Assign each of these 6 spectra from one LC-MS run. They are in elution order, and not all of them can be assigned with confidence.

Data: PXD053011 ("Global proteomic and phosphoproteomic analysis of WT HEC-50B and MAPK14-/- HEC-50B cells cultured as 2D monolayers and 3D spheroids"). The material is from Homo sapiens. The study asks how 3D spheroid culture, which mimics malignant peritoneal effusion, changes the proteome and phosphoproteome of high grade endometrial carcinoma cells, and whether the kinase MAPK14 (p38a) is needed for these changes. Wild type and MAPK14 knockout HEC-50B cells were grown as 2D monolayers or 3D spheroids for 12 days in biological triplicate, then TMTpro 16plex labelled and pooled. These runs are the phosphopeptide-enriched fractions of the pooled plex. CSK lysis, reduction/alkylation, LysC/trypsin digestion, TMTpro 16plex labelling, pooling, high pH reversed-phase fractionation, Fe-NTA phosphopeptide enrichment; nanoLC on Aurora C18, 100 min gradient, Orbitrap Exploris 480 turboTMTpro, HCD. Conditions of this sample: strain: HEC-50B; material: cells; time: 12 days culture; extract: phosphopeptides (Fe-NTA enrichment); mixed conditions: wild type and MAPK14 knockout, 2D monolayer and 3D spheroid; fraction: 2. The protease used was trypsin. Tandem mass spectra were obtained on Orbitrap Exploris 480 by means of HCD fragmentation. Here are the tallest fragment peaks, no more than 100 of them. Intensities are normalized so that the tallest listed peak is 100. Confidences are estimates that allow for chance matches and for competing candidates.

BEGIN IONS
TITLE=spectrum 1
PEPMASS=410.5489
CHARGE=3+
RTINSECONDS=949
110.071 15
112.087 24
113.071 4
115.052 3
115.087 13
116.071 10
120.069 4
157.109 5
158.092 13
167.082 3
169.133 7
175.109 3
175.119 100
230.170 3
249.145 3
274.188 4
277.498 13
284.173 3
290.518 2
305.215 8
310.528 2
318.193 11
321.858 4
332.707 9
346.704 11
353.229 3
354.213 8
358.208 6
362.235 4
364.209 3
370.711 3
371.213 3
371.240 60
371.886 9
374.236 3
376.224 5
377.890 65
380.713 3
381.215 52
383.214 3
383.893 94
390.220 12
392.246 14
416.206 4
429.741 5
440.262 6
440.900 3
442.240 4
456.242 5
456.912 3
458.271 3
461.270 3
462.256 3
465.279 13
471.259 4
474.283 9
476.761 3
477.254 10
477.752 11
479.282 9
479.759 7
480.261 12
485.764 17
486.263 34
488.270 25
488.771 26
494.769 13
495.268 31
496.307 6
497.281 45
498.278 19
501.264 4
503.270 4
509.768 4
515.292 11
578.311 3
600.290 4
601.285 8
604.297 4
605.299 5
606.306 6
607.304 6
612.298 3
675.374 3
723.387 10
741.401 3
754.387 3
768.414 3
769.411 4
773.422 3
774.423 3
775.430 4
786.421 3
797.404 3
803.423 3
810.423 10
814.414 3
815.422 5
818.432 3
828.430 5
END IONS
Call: [+304.2071]-SSRGS[+79.9663]PVR
Confidence in the match: very high
Modified residues: a TMTpro tag on the N-terminus and phosphorylation on S5
Error: -0.1 ppm
Source protein: Ubiquitin carboxyl-terminal hydrolase 39 (USP39, Q53GS9)
Species: Homo sapiens
Observed mass: 1228.625 Da
What each peak is: 112.087 -> R-NH3 immonium; 157.109 -> y1-H2O; 158.092 -> y1-NH3; 175.119 -> y1; 249.145 -> y5-H3PO4^2; 274.188 -> y2; 305.215 -> whole tag; 318.193 -> b3^2; 346.704 -> b4^2; 353.229 -> y3-H2O; 354.213 -> y3-NH3; 370.711 -> y7-H3PO4^2; 371.240 -> y3; 377.890 -> prec-H3PO4^3; 381.215 -> b5-H3PO4^2; 392.246 -> b1; 429.741 -> b6-H3PO4^2; 440.262 -> y4-H3PO4; 461.270 -> b2-H2O; 479.282 -> b2; 497.281 -> y5-H3PO4; 675.374 -> b4-NH3

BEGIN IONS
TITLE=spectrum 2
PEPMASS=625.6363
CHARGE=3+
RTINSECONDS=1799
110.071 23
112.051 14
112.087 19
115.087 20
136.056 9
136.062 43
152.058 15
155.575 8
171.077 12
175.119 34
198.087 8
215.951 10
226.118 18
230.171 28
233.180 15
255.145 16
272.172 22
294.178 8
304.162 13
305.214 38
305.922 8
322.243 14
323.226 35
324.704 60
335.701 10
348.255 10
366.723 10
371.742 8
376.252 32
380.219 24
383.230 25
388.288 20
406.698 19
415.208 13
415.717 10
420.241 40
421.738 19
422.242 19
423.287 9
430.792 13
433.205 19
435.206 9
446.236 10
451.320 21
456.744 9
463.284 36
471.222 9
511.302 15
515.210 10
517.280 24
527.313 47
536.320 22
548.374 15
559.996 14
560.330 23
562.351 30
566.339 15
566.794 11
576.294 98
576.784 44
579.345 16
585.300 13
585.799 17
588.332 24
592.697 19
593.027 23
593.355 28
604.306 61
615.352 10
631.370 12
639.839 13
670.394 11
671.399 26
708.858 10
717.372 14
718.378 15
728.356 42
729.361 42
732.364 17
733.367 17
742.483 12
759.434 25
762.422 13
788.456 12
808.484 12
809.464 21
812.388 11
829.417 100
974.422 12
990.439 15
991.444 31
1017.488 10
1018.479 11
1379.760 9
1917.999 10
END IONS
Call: [+304.2071]-ASVS[+79.9663]QTSPQSASSPR picked at isotope +1
Confidence in the match: high
Modified residues: a TMTpro tag on the N-terminus and phosphorylation on S4
Source protein: RB1-inducible coiled-coil protein 1 (RB1CC1, Q8TDY2)
Species: Homo sapiens
Observed mass: 1873.887 Da (M+1 peak)
What each peak is: 112.087 -> R-NH3 immonium; 175.119 -> y1; 255.145 -> y2-NH3; 272.172 -> y2; 305.214 -> whole tag; 348.255 -> a1; 376.252 -> b1; 406.698 -> y8-NH3^2; 415.208 -> y8^2; 446.236 -> y4; 463.284 -> b2; 471.222 -> int PQSAS; 562.351 -> b3; 604.306 -> y6; 631.370 -> b4-H3PO4; 732.364 -> y7; 733.367 -> y7 13C; 759.434 -> b5-H3PO4; 812.388 -> y8-NH3; 829.417 -> y8; 1017.488 -> y10

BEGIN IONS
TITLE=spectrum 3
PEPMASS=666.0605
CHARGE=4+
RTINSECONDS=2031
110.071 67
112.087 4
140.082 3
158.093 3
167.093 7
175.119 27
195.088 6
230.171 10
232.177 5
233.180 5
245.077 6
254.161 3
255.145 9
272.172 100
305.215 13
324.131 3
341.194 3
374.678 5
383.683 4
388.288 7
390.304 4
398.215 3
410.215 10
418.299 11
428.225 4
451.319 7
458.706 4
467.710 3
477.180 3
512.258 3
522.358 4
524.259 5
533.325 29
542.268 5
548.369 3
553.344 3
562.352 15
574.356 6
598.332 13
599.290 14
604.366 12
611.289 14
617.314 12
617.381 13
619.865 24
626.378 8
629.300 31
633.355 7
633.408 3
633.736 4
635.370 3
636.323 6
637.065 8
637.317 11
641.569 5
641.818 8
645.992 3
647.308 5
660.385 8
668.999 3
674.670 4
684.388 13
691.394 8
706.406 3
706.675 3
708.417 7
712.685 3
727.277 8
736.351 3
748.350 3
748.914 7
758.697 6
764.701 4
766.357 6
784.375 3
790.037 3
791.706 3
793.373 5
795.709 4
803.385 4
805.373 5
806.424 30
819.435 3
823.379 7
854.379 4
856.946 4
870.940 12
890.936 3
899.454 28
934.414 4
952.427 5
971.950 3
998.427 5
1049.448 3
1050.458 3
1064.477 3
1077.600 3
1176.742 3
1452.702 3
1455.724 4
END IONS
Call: [+304.2071]-IDASK[+304.2071]NEEDEGHSNSS[+79.9663]PR picked at isotope +1
Confidence in the match: moderate
Observed mass: 2660.213 Da (M+1 peak)
What each peak is: 110.071 -> H immonium; 112.087 -> R-NH3 immonium; 158.093 -> y1-NH3; 167.093 -> int GH-CO; 175.119 -> y1; 195.088 -> int GH; 245.077 -> int ED; 254.161 -> y2-H2O; 255.145 -> y2-NH3; 272.172 -> y2; 305.215 -> whole tag; 324.131 -> int EGH; 341.194 -> y3-H3PO4; 383.683 -> y7-H3PO4^2; 390.304 -> a1; 418.299 -> b1; 428.225 -> y4-H3PO4; 533.325 -> b2; 542.268 -> y5-H3PO4; 553.344 -> b5-H2O^2; 562.352 -> b5^2; 604.366 -> b3; 629.300 -> y6-H3PO4; 691.394 -> b4; 706.406 -> int DASK[+304.2071]; 727.277 -> y6; 766.357 -> y7-H3PO4; 823.379 -> y8-H3PO4; 952.427 -> y9-H3PO4

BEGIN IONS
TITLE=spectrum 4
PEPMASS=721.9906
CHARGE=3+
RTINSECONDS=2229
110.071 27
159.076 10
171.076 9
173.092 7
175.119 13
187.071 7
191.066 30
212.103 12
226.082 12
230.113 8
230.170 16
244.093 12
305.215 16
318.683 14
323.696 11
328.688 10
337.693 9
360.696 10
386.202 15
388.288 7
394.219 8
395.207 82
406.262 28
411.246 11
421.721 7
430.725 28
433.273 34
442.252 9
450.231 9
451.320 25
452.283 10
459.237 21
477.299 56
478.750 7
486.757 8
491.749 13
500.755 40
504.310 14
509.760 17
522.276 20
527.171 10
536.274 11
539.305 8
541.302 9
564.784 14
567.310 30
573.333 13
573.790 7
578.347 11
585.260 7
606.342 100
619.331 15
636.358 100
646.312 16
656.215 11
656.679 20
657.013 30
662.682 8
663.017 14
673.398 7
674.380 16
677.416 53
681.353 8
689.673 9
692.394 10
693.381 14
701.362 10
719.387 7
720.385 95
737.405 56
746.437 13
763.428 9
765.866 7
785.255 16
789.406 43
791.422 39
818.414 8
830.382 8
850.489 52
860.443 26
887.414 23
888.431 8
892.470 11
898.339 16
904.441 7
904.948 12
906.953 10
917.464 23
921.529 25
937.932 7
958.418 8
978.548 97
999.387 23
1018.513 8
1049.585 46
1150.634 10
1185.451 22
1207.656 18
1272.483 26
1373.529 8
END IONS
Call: [+304.2071]-TAENATSGETLEENEAGD + a sodium ion in place of a proton (+21.982 Da) (site open)
Confidence in the match: high
Source protein: Proliferation-associated protein 2G4 (PA2G4, Q9UQ80)
Species: Homo sapiens
Observed mass: 2162.950 Da
What each peak is: 191.066 -> y2; 244.093 -> y3-H2O; 305.215 -> whole tag; 406.262 -> b1; 477.299 -> b2; 578.347 -> a3; 606.342 -> b3; 656.215 -> y6; 692.394 -> a4; 720.385 -> b4; 763.428 -> a5; 785.255 -> y7; 791.422 -> b5; 892.470 -> b6; 898.339 -> y8; 999.387 -> y9; 1018.513 -> b8-H2O; 1185.451 -> y11; 1272.483 -> y12; 1373.529 -> y13

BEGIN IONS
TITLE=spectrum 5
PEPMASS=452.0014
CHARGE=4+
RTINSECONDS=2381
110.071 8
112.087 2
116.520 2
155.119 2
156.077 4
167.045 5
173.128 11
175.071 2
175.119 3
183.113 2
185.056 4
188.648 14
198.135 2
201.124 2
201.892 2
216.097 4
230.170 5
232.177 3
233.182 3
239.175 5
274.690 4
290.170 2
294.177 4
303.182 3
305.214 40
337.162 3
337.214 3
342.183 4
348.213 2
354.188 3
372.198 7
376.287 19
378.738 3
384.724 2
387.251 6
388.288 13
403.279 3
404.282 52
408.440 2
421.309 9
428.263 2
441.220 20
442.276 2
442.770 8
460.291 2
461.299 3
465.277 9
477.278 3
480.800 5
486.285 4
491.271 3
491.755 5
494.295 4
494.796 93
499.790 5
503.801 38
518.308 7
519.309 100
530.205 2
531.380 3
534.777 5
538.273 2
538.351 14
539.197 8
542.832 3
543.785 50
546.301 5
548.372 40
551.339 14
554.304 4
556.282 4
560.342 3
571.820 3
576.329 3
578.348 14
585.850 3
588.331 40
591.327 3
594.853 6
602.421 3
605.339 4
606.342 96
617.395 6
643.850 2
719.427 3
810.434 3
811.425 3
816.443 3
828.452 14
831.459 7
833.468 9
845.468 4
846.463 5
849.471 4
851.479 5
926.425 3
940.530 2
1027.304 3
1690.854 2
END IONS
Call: [+304.2071]-VDSLSQRS[+79.9663]PK[+304.2071]
Confidence in the match: very high
Modified residues: a TMTpro tag on the N-terminus, phosphorylation on S8 and a TMTpro tag on K10
Error: +1.3 ppm
Source protein: Septin-9 (SEPTIN9, Q9UHD8)
Species: Homo sapiens
Observed mass: 1803.976 Da
What each peak is: 112.087 -> R-NH3 immonium; 173.128 -> int SL-CO; 183.113 -> int SL-H2O; 201.124 -> int SL; 216.097 -> int SQ; 274.690 -> y2^2; 305.214 -> whole tag; 354.188 -> int SQR-H2O; 372.198 -> int SQR; 376.287 -> a1; 387.251 -> y4-H3PO4^2; 404.282 -> b1; 491.755 -> y5-NH3^2; 494.796 -> y6-H3PO4^2; 519.309 -> b2; 534.777 -> y6-H2O^2; 539.197 -> int SQRS[+79.9663]; 543.785 -> y6^2; 548.372 -> y2; 551.339 -> y7-H3PO4^2; 578.348 -> a3; 588.331 -> b3-H2O; 591.327 -> y7-H2O^2; 594.853 -> y8-H3PO4^2; 606.342 -> b3; 617.395 -> y3-H3PO4; 719.427 -> b4

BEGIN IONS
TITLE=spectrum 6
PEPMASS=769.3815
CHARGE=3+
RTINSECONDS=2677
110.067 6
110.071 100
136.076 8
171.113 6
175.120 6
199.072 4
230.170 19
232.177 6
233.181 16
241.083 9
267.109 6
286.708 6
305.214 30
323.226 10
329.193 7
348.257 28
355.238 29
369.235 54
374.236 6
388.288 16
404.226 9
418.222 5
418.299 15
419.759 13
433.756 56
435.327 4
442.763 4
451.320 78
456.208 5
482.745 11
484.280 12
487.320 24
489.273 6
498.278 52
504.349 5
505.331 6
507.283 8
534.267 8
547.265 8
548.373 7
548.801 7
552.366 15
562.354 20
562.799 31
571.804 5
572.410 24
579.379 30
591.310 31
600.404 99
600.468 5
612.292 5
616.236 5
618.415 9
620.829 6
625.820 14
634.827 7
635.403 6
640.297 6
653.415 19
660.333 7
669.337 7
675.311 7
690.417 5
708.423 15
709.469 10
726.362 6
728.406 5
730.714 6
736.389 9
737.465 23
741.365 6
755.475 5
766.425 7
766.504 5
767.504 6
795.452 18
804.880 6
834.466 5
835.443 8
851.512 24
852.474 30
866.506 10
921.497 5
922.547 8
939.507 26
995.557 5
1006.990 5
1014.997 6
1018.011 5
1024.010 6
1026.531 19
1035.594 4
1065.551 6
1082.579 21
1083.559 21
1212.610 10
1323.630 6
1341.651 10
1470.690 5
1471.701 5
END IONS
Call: [+304.2071]-LS[+79.9663]LHEEEGSSGSEQK[+304.2071] picked at isotope +1
Confidence in the match: very high
Modified residues: a TMTpro tag on the N-terminus, phosphorylation on S2 and a TMTpro tag on K15
Source protein: Ankyrin-3 (ANK3, Q12955)
Species: Homo sapiens
Observed mass: 2305.123 Da (M+1 peak)
What each peak is: 110.071 -> H immonium; 267.109 -> int HE; 305.214 -> whole tag; 369.235 -> b4-H3PO4^2; 418.222 -> b4^2; 418.299 -> b1; 433.756 -> b5-H3PO4^2; 451.320 -> y1; 482.745 -> b5^2; 487.320 -> b2-H3PO4; 498.278 -> b6-H3PO4^2; 547.265 -> b6^2; 562.354 -> y2-NH3; 562.799 -> b7-H3PO4^2; 579.379 -> y2; 591.310 -> b8-H3PO4^2; 600.404 -> b3-H3PO4; 634.827 -> b9-H3PO4^2; 640.297 -> b8^2; 690.417 -> y3-H2O; 708.423 -> y3; 736.389 -> prec-H3PO4^3; 737.465 -> b4-H3PO4; 795.452 -> y4; 834.466 -> y5-H2O; 835.443 -> b4; 852.474 -> y5; 866.506 -> b5-H3PO4; 921.497 -> y6-H2O; 939.507 -> y6; 995.557 -> b6-H3PO4; 1026.531 -> y7; 1065.551 -> y8-H2O; 1083.559 -> y8; 1212.610 -> y9; 1323.630 -> y10-H2O; 1341.651 -> y10; 1470.690 -> y11; 1471.701 -> y11 13C